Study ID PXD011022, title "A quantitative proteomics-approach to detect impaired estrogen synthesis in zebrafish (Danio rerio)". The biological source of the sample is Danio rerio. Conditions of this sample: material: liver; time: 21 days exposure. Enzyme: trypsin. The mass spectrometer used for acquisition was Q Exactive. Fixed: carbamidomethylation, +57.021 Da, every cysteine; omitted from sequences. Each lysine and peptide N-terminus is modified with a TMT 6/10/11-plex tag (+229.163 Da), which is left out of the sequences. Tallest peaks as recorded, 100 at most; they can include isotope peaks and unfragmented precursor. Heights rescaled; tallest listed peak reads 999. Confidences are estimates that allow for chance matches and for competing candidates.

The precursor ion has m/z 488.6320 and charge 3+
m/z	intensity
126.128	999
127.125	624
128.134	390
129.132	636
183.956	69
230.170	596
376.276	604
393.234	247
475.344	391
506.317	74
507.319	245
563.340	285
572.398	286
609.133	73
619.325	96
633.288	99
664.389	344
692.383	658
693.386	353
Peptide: YIGEISPVK (0.99)
Modified residues: only the fixed ones; Theoretical neutral mass: 1462.8801 Da; Precursor mass error: -4.1 ppm; Explained intensity: 92%; Backbone bonds with an ion: 7 of 8; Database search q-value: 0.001; Protein match: Glucose transporter 2 (slc2a2, Q102R8); Location: 153-161; Species: Danio rerio; Measured neutral mass: 1462.874 Da; Residues the ladder does not order: I5-S6
Ion assignments:
y1: 376.276
y2: 475.344
y3: 572.398
b1: 393.234
b2: 506.317
b3: 563.340
b4: 692.383
a4: 664.389
whole tag: 230.170
reporter: 126.128
reporter: 127.125
reporter: 128.134
reporter: 129.132
b4 13C: 693.386